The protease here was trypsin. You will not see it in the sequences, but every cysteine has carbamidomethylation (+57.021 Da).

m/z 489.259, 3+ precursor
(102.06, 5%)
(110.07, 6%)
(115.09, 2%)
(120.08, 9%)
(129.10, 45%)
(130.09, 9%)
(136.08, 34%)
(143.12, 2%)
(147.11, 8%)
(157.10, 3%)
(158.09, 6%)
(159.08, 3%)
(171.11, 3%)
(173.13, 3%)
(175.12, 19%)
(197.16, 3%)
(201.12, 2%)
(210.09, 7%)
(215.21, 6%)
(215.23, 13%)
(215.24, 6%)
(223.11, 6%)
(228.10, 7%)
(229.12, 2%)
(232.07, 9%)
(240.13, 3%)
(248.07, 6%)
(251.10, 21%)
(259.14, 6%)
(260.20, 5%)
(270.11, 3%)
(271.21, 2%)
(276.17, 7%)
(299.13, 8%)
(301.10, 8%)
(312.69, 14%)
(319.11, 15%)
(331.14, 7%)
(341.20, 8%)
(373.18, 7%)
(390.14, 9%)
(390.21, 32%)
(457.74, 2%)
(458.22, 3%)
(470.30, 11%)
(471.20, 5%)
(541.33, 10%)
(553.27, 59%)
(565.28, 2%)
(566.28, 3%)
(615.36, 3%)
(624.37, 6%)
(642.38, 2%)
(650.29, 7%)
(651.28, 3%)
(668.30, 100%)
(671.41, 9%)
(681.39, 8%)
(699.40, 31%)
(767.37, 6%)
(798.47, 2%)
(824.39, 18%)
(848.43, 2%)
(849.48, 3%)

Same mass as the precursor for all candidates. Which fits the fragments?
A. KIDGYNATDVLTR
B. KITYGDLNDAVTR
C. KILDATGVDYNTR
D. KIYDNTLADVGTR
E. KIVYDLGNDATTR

Choose C, KILDATGVDYNTR. How many b and y ions does each candidate match? 2 for A, 2 for B, 12 for C, 2 for D and 2 for E.

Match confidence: very strong
Identified fragments: 668.30 y5+ | 553.27 y4+ | 129.10 int. GV-CO | 136.08 imm Y | 390.21 y3+ | 699.40 b7+ | 175.12 y1+ | 824.39 y7+ | 312.69 b6-H2O++ | 470.30 b4+ | 541.33 b5+ | 671.41 a7+ | 681.39 b7-H2O+ | 341.20 b7-H2O++ | 276.17 y2+ | 650.29 y5-H2O+ | 373.18 y3-NH3+ | 767.37 y6+ | 624.37 b6-H2O+ | 158.09 y1-NH3+ | 259.14 y2-NH3+ | 157.10 int. GV | 651.28 y5-NH3+ | 159.08 int. TG | 229.12 int. LD | 201.12 int. LD-CO | 798.47 b8+ | 642.38 b6+